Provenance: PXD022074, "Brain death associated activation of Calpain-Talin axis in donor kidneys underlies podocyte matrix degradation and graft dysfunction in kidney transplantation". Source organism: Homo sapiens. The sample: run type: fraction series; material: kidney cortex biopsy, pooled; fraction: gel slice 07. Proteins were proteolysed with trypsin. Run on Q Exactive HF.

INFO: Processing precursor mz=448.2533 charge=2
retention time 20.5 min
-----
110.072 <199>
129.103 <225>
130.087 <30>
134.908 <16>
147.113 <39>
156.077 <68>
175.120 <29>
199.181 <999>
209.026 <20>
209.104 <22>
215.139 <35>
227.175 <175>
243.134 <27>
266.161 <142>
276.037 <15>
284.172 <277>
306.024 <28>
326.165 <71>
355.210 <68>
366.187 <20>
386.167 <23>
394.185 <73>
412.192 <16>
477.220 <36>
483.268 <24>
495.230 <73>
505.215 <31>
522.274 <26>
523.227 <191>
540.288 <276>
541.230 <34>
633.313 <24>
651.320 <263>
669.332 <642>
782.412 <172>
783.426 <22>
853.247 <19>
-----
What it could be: {"IIEGGAAHK": 0.99}
Modifications: none
Elemental formula: C39H66N12O12
Theoretical neutral mass: 894.4923 Da
Backbone bonds with an ion: 7 of 8
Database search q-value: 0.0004
Order not shown by the fragments: G5-A6
Matched peaks: 110.072 (imm H) | 129.103 (y1-H2O) | 130.087 (y1-NH3) | 147.113 (y1) | 199.181 (a2) | 209.104 (AH internal) | 215.139 (IE-CO internal) | 227.175 (b2) | 243.134 (IE internal) | 266.161 (y2-H2O) | 284.172 (y2) | 326.165 (y7-H2O++) | 355.210 (y3) | 483.268 (y5) | 540.288 (y6) | 651.320 (y7-H2O) | 669.332 (y7) | 782.412 (y8)